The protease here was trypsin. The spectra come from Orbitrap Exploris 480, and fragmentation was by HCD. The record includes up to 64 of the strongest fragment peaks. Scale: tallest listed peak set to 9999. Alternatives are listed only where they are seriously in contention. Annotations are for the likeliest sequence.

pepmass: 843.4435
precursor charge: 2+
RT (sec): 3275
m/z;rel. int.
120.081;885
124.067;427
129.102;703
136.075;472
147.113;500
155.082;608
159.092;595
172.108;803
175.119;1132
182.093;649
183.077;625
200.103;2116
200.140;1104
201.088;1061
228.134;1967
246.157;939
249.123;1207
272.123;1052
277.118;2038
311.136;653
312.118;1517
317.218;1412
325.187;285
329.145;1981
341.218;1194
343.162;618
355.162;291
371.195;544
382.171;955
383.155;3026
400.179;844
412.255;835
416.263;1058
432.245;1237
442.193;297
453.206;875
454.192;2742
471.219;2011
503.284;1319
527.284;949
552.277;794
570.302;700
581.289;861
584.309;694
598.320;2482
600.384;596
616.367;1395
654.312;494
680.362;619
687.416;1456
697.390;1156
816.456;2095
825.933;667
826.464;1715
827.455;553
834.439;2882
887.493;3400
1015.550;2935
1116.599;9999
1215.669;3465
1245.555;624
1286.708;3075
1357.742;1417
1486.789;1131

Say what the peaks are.
172.108 -> a2 | 175.119 -> y1 | 182.093 -> b2-H2O | 183.077 -> b2-NH3 | 200.103 -> b2 | 201.088 -> internal AE | 246.157 -> y2 | 272.123 -> internal AEA | 311.136 -> b3-H2O | 312.118 -> b3-NH3 | 329.145 -> b3 | 343.162 -> internal AEAA | 371.195 -> internal EAAV | 382.171 -> b4-H2O | 383.155 -> b4-NH3 | 400.179 -> b4 | 416.263 -> y4 | 453.206 -> b5-H2O | 454.192 -> b5-NH3 | 471.219 -> b5 | 552.277 -> b6-H2O | 600.384 -> y6 | 654.312 -> b7-NH3 | 687.416 -> y7 | 816.456 -> y8 | 834.439 -> parent-H2O^2+ | 887.493 -> y9 | 1015.550 -> y10 | 1116.599 -> y11 | 1215.669 -> y12 | 1286.708 -> y13 | 1357.742 -> y14 | 1486.789 -> y15

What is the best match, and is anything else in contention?
QAEAAVTQAESAIAVAR
Confidence: 0.99